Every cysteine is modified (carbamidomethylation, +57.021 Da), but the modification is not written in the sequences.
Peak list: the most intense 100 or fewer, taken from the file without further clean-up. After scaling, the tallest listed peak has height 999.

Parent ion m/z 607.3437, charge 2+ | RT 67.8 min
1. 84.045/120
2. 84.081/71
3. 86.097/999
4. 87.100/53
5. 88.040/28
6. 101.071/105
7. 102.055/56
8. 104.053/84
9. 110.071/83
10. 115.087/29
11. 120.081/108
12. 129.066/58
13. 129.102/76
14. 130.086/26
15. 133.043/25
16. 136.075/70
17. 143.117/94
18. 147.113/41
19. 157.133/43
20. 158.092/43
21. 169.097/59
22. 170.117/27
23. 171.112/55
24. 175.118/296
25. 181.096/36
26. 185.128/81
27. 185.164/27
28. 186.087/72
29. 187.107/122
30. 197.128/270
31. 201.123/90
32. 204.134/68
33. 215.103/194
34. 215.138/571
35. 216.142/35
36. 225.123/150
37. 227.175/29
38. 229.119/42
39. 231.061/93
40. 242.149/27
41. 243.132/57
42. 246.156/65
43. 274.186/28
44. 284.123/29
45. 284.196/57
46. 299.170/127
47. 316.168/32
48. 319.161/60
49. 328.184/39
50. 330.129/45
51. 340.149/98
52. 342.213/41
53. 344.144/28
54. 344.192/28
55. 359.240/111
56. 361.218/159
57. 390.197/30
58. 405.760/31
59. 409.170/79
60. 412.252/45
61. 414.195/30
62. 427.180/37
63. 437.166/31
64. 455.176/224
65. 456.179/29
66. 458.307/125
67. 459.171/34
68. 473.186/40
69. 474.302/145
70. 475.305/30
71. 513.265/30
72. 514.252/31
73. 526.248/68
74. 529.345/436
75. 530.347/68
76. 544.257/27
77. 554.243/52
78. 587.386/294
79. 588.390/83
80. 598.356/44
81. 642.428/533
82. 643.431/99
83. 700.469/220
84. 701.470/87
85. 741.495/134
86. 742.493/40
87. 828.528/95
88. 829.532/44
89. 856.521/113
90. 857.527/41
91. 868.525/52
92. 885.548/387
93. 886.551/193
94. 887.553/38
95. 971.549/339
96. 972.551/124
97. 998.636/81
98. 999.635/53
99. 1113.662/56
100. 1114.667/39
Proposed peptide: EIDDVIAVLAR
Certainty: very high
Formula: C53H92N14O18 | Precursor error: +1.2 ppm | Matched intensity: 55% | Bonds covered: 9 of 10 | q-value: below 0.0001 | Protein's organism: Phaeodactylum tricornutum | Order taken from the database: E1-I2
Matched peaks: imm(E-H2O) (84.045), imm(L/I) (86.097), imm(L/I) iso1 (87.100), imm(D) (88.040), a1 (102.055), internal-AV-CO (143.117), internal-IA-CO (157.133), y1-NH3 (158.092), internal-AV (171.112), y1 (175.118), internal-IA (185.128), internal-ID-CO (201.123), a2 (215.138), a2 iso1 (216.142), b2-H2O (225.123), internal-ID (229.119), internal-DD (231.061), b2 (243.132), y2 (246.156), internal-VIA (284.196), internal-DDV (330.129), b3-H2O (340.149), y3-NH3 (342.213), internal-IDD (344.144), y3 (359.240), b4-H2O (455.176), b4-H2O iso1 (456.179), y4 (458.307), b4 (473.186), y5 (529.345), y5 iso1 (530.347), b5-H2O (554.243), y6 (642.428), y6 iso1 (643.431), y7 (741.495), y7 iso1 (742.493), y8 (856.521), y8 iso1 (857.527), y9 (971.549), y9 iso1 (972.551)
Probably mixed in: VDIGQILISVR [z=2] - b2 (215.103), y2 (274.186), b3 (328.184), y3 (361.218), y4 (474.302), b5 (513.265), y5 (587.386), y6 (700.469), y7 (828.528), y8 (885.548), y9 (998.636), y10 (1113.662)

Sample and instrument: Organism of origin: Phaeodactylum tricornutum. Recorded for this sample: material: cells. Enzymatic digestion was performed using trypsin. Analysis was carried out on Q Exactive Plus.